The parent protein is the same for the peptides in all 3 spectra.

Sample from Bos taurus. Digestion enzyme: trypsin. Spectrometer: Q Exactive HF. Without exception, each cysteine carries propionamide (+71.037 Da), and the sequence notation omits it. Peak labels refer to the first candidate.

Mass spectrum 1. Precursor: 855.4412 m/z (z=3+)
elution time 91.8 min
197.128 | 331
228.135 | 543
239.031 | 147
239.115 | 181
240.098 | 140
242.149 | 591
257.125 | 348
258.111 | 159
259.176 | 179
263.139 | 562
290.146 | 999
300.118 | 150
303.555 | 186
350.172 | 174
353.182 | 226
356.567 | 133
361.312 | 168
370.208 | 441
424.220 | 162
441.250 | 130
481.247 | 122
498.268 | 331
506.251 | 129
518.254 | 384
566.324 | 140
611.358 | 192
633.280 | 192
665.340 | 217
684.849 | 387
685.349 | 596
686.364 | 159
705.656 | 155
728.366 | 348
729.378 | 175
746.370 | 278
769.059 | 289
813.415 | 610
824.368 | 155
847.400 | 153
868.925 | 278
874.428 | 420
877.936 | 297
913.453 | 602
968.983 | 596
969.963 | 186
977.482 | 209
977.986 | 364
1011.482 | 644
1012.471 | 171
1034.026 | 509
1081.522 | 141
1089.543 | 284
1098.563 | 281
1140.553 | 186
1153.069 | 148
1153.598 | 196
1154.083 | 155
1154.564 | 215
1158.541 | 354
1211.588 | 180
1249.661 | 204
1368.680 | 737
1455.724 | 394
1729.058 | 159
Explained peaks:
290.15  y2
518.25  y4
633.28  y5
746.37  y6
874.43  y7
1011.48  y8
506.25  y8++
1158.54  y9
1368.68  y11
684.85  y11++
1455.72  y12
728.37  y12++
813.42  y14++
877.94  y15++
913.45  y16++
977.48  y17++
1034.03  y18++
242.15  b3
370.21  b4
498.27  b5
611.36  b6
1140.55  y9-H2O
868.93  y15-H2O++
968.98  y17-NH3++
1089.54  y19-NH3++
1153.07  y20-H2O++
353.18  b4-NH3
481.25  b5-NH3
228.14  internal-VQ
257.13  internal-QQ
685.35  y11++ isotope
977.99  y17++ isotope
Putative peptide: AAVQQLQAEGLSPLFHQLDIDDR - 99%

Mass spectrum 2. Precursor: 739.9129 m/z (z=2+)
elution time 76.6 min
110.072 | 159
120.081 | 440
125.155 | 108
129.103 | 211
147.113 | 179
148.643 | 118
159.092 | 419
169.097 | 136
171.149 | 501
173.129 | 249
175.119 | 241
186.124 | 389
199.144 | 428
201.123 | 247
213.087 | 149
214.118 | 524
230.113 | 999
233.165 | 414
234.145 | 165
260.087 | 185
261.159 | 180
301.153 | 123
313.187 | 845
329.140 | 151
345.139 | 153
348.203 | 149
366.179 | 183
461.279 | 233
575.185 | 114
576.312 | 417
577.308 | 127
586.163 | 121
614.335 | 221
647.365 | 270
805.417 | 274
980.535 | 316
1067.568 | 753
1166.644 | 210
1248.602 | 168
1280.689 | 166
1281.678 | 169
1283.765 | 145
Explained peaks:
147.11  y1
461.28  y4
647.37  y6
980.54  y9
1067.57  y10
1166.64  y11
1280.69  y12
199.14  b2
313.19  b3
129.10  y1-H2O
171.15  a2
301.15  internal-NVS
120.08  imm. F
Putative peptide: VVNVSSFVSVNSLK - 99%

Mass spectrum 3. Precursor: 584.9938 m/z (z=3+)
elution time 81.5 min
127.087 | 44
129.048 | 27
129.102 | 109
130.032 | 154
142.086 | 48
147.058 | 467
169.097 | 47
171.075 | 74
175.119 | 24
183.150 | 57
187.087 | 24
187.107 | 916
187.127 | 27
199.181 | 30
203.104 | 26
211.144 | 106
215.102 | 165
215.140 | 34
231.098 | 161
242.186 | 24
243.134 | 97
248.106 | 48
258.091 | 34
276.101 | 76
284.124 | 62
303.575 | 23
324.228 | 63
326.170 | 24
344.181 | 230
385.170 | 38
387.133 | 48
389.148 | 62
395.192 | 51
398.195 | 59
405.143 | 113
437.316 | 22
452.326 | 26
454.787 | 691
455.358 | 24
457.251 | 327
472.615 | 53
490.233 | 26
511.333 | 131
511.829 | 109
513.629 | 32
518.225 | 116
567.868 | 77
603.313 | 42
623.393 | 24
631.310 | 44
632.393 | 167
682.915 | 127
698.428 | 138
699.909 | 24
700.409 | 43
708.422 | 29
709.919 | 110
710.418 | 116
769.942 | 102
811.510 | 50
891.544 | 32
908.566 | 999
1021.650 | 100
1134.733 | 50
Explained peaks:
175.12  y1
457.25  y4
698.43  y6
811.51  y7
908.57  y8
454.79  y8++
1021.65  y9
511.33  y9++
1134.73  y10
567.87  y10++
632.39  y11++
682.92  y12++
769.94  y13++
513.63  y13+++
215.10  b2
389.15  b3
891.54  y8-NH3
623.39  y11-H2O++
187.11  a2
183.15  internal-LP-CO
203.10  internal-TE-CO
211.14  internal-LP
215.14  internal-EL-CO
231.10  internal-TE
242.19  internal-IK
243.13  internal-EL
248.11  internal-CT-CO
258.09  internal-CT-H2O
276.10  internal-CT
324.23  internal-LLP
326.17  internal-TEL-H2O
344.18  internal-TEL
387.13  internal-CTE-H2O
405.14  internal-CTE
452.33  internal-PLIK
518.23  internal-CTEL
Putative peptide: DVCTELLPLIKPQGR - 99%

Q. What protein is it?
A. Carbonyl reductase [NADPH] 1 (CBR1, Q3SZD7).

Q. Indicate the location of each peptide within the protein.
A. AAVQQLQAEGLSPLFHQLDIDDR (45-67), DVCTELLPLIKPQGR (120-134), VVNVSSFVSVNSLK (135-148).

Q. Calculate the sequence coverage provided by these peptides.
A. 19% (52 of 277 residues).